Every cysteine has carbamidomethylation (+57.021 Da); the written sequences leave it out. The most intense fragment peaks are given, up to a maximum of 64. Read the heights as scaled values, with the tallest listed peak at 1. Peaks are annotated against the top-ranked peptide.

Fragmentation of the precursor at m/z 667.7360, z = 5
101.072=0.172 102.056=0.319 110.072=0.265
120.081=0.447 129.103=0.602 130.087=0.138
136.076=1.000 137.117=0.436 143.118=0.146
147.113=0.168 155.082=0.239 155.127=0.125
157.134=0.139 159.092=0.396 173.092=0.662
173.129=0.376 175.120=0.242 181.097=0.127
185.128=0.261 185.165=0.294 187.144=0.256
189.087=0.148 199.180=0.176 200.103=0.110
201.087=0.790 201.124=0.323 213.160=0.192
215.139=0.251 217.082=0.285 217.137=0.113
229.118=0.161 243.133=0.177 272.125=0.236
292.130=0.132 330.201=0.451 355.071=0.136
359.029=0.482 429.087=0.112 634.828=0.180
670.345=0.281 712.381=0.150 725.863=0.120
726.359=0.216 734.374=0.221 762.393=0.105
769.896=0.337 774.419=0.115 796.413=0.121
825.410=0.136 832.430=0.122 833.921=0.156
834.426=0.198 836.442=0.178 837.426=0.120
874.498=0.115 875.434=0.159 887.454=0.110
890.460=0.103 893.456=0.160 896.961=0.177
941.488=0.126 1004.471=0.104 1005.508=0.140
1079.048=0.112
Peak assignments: 175.120 (y_1) | 330.201 (y_5++) | 774.419 (y_6) | 634.828 (y_11++) | 670.345 (y_12++) | 734.374 (y_13++) | 769.896 (y_14++) | 833.921 (y_15++) | 890.460 (y_16++) | 1005.508 (y_18++) | 1079.048 (y_19++) | 762.393 (y_20+++) | 201.087 (b_2) | 272.125 (b_3) | 725.863 (y_13-NH3++) | 825.410 (y_15-NH3++) | 173.092 (a_2) | 187.144 (int TL-CO) | 200.103 (int QA) | 201.124 (int DL-CO) | 215.139 (int TL) | 229.118 (int DL) | 292.130 (int YQ) | 101.072 (imm Q) | 102.056 (imm E) | 110.072 (imm H) | 120.081 (imm F) | 136.076 (imm Y) | 159.092 (imm W) | 834.426 (y_15++ iso1)
Best hit: AEAEAWYQTKFETLQAQAGKHGDDLRNTR
Reliability: confident
PTMs: none
Molecular formula: C144H220N44O48
Calculated mass: 3333.6127 Da
Mass error: +9.3 ppm
Matched intensity: 56%
Backbone bonds with an ion: 14 of 28
Protein match: Keratin, type II cytoskeletal 7 (KRT7, P08729)
Organism: Homo sapiens
Neutral mass: 3333.644 Da
Order not shown by the fragments: A1-E2, E4-T9, E12-T13, G19-D23, L25-T28

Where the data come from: The specimen is from Homo sapiens. Experimental condition: material: breast tumour tissue (FFPE) spiked with super-SILAC mix. Digestion of the proteins employed trypsin. Method used for fragmentation: HCD.